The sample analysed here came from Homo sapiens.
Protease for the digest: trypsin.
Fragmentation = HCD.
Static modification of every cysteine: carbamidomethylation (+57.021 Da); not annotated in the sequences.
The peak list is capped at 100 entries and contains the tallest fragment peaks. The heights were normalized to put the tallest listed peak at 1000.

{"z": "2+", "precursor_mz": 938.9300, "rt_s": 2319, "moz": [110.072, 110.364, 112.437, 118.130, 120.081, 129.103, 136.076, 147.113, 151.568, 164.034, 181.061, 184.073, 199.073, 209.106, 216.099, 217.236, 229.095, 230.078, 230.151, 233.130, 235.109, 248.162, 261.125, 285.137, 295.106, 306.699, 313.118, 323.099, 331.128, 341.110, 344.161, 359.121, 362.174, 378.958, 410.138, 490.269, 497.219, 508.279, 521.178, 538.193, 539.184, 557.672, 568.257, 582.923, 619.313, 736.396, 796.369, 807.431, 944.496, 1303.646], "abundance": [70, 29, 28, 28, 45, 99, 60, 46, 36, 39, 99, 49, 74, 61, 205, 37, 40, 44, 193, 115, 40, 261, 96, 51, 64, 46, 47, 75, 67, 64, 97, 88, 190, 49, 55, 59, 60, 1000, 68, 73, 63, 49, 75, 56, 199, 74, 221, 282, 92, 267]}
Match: SQN(+0.98)GGEPDFHAVEPYTK
Match confidence: fairly high, 85%
Alternatives: SQNGGEPDFHAVEPYTK at M+1 [very low, 5%]
PTMs: deamidation on N3 | Formula: C82H117N21O30 | Monoisotopic mass: 1875.8275 Da | Mass error: +9.5 ppm | Matched intensity: 75% | Measured neutral mass: 1875.845 Da | Residues whose order the peaks leave open: S1-Q2, G4-E6, P7-F9, V12-E13, P14-Y15
Interpreted peaks under the best match: 508.279 -> y4; 807.431 -> y7; 1303.646 -> y11; 248.162 -> y2; 216.099 -> b2; 619.313 -> y5-H2O; 230.151 -> y2-H2O; 362.174 -> internal-PYT; 233.130 -> internal-PY-CO; 129.103 -> y1-H2O; 344.161 -> internal-PYT-H2O; 261.125 -> internal-PY; 944.496 -> y8; 359.121 -> internal-N(+0.98)GGE; 568.257 -> internal-PDFHA; 199.073 -> b2-NH3; 736.396 -> y6; 110.072 -> imm. H; 331.128 -> b3; 209.106 -> internal-HA; 136.076 -> imm. Y; 497.219 -> internal-PDFH; 490.269 -> y4-H2O; 285.137 -> internal-FH; 313.118 -> b3-H2O; 147.113 -> y1; 120.081 -> imm. F; 230.078 -> internal-N(+0.98)GG